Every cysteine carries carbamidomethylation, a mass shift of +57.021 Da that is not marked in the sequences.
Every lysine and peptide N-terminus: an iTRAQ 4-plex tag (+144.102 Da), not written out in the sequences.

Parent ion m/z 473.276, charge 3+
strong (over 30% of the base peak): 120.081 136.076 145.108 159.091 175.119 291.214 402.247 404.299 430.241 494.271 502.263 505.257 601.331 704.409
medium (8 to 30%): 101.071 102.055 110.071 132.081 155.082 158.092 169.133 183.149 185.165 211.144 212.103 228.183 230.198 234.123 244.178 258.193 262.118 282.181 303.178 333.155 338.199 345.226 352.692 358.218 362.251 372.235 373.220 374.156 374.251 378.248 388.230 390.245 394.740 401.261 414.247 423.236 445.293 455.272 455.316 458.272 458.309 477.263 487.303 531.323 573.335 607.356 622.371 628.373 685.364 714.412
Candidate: LEDVLPLAFTR - very strong
Mods: only the fixed ones | Elemental formula: C63[13C]3H108N15[15N]O18 | Monoisotopic mass: 1416.8099 Da | Matched intensity: 36% | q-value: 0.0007 | From protein: Heterochromatin protein 1-binding protein 3 (Hp1bp3, Q3TEA8) | Organism: Mus musculus | Observed mass: 1416.806 Da | Stretches of unproven order: E2-D3, F9-T10
Assigned peaks: y1 175.119; y3 423.236; y4 494.271; y5 607.356; y6 704.409; b1 258.193; b3 502.263; b4 601.331; b5 714.412; y1-NH3 158.092; a1 230.198; a4 573.335; internal PLA 282.181; immonium E 102.055; immonium F 120.081; tag ion 145.108

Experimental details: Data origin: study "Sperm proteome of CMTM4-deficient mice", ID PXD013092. The sample was sourced from Mus musculus. Sample conditions: material: sperm; itraq mix: Cmtm4 knockout and wild type. Digestion enzyme: trypsin. Which instrument? Q Exactive.